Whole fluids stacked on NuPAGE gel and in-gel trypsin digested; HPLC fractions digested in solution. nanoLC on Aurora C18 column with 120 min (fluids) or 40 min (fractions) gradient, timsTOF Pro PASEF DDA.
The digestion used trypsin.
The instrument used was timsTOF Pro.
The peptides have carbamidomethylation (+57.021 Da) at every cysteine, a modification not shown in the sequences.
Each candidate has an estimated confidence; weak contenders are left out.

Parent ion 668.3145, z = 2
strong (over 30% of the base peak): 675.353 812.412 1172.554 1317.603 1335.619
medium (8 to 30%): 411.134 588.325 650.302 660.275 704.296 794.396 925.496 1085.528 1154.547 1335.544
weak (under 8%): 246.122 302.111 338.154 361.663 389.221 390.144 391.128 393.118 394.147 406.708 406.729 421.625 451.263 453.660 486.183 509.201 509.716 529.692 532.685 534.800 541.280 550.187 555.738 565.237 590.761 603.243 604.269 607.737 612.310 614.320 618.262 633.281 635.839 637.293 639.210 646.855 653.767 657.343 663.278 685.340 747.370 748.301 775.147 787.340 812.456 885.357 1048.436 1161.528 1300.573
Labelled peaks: 451.26 y(3) +YLR; 588.33 y(4) +H; 675.35 y(5) +S; 812.41 y(6) +H; 406.71 y(6)++; 925.50 y(7) +I; 1085.53 y(8) +C; 1172.55 y(9) +S; 411.13 b(3) +YSC; 748.30 b(6) +IHS; 885.36 b(7) +H; 1048.44 b(8) +Y; 1161.53 b(9) +L; 657.34 y(5)-H2O; 794.40 y(6)-H2O; 1154.55 y(9)-H2O; 393.12 b(3)-H2O; 1335.62 parent
ID: YSCIHSHYLR [near certain]
Modifications: only the fixed ones
Precursor mass error: -3.4 ppm
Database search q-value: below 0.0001
Source protein: Complement component C7 (c7b, A0A8D0AH51)
Location: 587-596